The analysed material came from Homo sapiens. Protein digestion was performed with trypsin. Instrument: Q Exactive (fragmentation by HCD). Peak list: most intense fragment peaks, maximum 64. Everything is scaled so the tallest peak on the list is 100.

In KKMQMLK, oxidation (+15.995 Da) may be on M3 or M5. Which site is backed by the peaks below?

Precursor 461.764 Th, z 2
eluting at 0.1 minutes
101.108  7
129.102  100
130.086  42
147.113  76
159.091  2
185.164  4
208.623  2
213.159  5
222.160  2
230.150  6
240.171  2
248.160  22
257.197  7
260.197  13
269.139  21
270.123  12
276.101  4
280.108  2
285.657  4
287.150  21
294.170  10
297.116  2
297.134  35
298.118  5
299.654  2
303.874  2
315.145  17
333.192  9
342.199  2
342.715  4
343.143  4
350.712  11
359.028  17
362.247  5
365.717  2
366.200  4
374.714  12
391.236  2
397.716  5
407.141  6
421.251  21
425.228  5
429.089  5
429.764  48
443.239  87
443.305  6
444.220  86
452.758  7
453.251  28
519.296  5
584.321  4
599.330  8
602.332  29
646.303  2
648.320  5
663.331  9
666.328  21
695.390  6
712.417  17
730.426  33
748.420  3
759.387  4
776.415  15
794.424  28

y3 at 391.236 and y4 at 519.296 will fit M3 but will not fit M5. Assigned site M3: KKM[Oxidation]QMLK.

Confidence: confident
Assigned peaks: {"y1": 147.113, "y2": 260.197, "y3": 391.236, "y4": 519.296, "y5": 666.328, "y6": 794.424, "y6 2+": 397.716, "b2": 257.197, "b5": 663.331, "b6": 776.415, "y1-H2O": 129.102, "y1-NH3": 130.086, "y5-CH4SO": 602.332, "y6-CH4SO": 730.426, "y6-CH4SO 2+": 365.717, "b2-NH3": 240.171, "b5-CH4SO": 599.330, "b5-NH3": 646.303, "b6-CH4SO": 712.417, "b6-NH3": 759.387, "a1": 101.108, "a6": 748.420, "p-CH4SO 2+": 429.764, "p-H2O 2+": 452.758, "p-NH3 2+": 453.251, "int M[Oxidation]QM": 407.141}